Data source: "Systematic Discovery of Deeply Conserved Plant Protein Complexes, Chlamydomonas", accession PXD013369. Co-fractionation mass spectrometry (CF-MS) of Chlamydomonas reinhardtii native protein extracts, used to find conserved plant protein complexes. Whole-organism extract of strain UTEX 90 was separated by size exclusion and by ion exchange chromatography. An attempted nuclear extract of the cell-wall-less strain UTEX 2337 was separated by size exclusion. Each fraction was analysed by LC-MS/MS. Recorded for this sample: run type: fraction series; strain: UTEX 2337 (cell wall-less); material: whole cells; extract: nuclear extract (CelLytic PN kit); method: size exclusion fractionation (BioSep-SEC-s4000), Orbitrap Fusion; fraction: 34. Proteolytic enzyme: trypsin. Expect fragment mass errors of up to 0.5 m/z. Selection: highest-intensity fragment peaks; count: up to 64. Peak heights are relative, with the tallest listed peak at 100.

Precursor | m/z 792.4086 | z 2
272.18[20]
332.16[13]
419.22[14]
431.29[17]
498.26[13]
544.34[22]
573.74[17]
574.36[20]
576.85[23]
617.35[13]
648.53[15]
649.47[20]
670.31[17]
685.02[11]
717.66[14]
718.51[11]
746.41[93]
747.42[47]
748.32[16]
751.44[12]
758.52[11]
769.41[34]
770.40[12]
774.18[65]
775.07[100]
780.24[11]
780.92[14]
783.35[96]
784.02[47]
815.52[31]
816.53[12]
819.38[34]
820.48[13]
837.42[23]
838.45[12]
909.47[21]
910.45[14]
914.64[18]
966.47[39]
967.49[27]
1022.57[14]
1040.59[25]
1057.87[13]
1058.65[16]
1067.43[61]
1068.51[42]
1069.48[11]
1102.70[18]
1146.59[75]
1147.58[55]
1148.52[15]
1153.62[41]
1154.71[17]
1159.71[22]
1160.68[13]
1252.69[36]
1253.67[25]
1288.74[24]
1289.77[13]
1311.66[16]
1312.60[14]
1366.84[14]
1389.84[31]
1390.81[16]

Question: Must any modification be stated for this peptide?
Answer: None.

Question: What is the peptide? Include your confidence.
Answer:
1. GHTEGGMVGTIIVNKA 99%

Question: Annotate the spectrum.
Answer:
y3: 332.16
y4: 431.29
y5: 544.34
b7: 670.31
b8-18: 751.44
y7: 758.52
b8: 769.41
b8 iso1: 770.40
p-18(2+): 783.35
y8: 815.52
y8 iso1: 816.53
b10-18: 909.47
b10-18 iso1: 910.45
y9: 914.64
b11-18: 1022.57
b11: 1040.59
y11: 1102.70
b12: 1153.62
b12 iso1: 1154.71
y12: 1159.71
y12 iso1: 1160.68
b13: 1252.69
b13 iso1: 1253.67
y13: 1288.74
y13 iso1: 1289.77
b14: 1366.84
y14: 1389.84
y14 iso1: 1390.81

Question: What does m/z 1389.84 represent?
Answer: The ion observed at m/z 1389.84 is y14. It represents the last 14 residues (TEGGMVGTIIVNKA), charge 1+.